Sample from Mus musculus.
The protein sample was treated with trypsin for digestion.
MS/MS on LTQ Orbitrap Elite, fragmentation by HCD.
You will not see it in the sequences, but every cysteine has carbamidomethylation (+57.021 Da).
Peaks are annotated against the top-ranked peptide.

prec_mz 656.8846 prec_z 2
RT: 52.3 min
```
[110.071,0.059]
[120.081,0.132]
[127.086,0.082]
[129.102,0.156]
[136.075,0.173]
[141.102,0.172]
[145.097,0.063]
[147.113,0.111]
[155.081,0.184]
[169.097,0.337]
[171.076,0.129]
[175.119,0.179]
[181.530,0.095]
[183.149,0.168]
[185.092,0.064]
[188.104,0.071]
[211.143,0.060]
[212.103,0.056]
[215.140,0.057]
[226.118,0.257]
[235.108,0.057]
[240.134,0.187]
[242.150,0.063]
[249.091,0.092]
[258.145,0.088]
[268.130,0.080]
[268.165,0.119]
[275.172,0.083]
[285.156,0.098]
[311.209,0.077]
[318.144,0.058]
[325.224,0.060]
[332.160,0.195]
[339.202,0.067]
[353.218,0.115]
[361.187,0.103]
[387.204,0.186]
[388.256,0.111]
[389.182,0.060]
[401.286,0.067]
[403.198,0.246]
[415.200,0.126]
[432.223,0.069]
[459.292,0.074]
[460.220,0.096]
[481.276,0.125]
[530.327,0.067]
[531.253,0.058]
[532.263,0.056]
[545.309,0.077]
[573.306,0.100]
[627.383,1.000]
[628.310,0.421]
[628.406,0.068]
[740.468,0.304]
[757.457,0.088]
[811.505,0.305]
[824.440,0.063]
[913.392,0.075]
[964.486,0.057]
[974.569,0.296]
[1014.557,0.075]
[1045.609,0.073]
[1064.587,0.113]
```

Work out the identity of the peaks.
- 129.102: y(1)-H2O
- 136.075: imm. Y
- 147.113: y(1)
- 226.118: int(GPA)
- 240.134: int(PAA)
- 258.145: y(2)-NH3
- 268.165: b(3)
- 275.172: y(2)
- 311.209: a(4)
- 332.160: int(PAY)
- 339.202: b(4)
- 353.218: int(AIPA)
- 388.256: y(3)
- 389.182: int(GPAY)
- 403.198: int(PAYA)
- 459.292: y(4)
- 481.276: int(PAALQ)
- 530.327: y(5)
- 545.309: a(6)
- 573.306: b(6)
- 627.383: y(6)
- 740.468: y(7)
- 811.505: y(8)
- 974.569: y(9)
- 1045.609: y(10)

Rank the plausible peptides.
IGPAYAIPAALQK
Confidence: 0.99
Not ruled out: none in contention

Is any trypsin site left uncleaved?
Zero missed sites.

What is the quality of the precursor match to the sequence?
That is an error of -0.3 ppm, since the calculated m/z is 656.8848.

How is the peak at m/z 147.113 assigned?
m/z: 147.113 | Ion: y(1) | Description: the last residue (K), charge 1+

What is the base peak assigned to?
Identity of m/z 627.383: y(6) - the last 6 residues (PAALQK), charge 1+.